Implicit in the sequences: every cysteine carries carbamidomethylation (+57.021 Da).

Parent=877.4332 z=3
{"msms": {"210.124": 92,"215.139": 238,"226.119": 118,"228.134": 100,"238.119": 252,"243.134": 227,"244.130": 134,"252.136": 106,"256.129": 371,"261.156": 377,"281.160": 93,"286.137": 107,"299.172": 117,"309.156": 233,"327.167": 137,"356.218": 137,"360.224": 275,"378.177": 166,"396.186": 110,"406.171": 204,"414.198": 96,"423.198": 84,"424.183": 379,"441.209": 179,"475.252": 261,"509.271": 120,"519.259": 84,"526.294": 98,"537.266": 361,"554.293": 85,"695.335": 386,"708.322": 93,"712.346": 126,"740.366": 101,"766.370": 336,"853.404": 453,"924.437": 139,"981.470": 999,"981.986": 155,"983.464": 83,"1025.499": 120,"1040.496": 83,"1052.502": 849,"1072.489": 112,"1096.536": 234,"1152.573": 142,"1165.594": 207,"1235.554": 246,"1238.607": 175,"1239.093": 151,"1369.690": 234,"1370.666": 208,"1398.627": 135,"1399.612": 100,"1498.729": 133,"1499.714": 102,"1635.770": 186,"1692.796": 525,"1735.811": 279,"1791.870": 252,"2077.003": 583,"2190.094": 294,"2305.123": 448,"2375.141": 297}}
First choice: GPTANIDAVVGHEGFLAGASAGYDVNK (prob. 99%)
PTMs: none
Chemical formula: C115H176N32O39
Calculated monoisotopic mass: 2629.2772 Da
Intensity explained: 69%
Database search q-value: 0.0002
Organism: Verticillium dahliae
Annotation:
m/z 981.470: y10+
m/z 1052.502: y11+
m/z 2077.003: y21+
m/z 1692.796: y17+
m/z 853.404: y8+
m/z 695.335: y6+
m/z 424.183: b5-NH3+
m/z 261.156: y2+
m/z 256.129: b3+
m/z 537.266: b6-NH3+
m/z 766.370: y7+
m/z 2375.141: y24+
m/z 2190.094: y22+
m/z 360.224: y3+
m/z 475.252: y4+
m/z 238.119: b3-H2O+
m/z 1791.870: y18+
m/z 1369.690: y14+
m/z 309.156: b4-H2O+
m/z 1165.594: y12+
m/z 1635.770: y16+
m/z 441.209: b5+
m/z 1238.607: y25++
m/z 1152.573: y23++
m/z 924.437: y9+
m/z 327.167: b4+
m/z 244.130: y2-NH3+
m/z 1498.729: y15+
m/z 299.172: a4+
m/z 286.137: DAV internal
m/z 740.366: b8+
m/z 228.134: a3+
m/z 414.198: ANID internal
m/z 554.293: b6+
m/z 423.198: b5-H2O+

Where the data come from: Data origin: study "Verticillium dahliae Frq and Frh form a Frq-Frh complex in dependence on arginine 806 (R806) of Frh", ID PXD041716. Sample origin: Verticillium dahliae JR2. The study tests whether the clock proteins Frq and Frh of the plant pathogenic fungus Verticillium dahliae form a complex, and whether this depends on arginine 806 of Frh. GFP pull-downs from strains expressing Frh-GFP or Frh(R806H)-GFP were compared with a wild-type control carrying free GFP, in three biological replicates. Mycelia grown 2 days in simulated xylem medium in light; GFP-trap pull-down; chloroform-methanol extraction; trypsin digestion with RapiGest; StageTip cleanup; LC-MS/MS on Q Exactive HF (HCD); MaxQuant/Perseus label-free analysis. Sample details: strain: JR2; material: mycelium; medium: simulated xylem medium; time: 2 days; extract: GFP pull-down eluate. Proteolytic enzyme: trypsin. MS instrument: Q Exactive HF. Peaks come from MaxQuant's processed lists, in which most multiply charged fragments are given as 1+.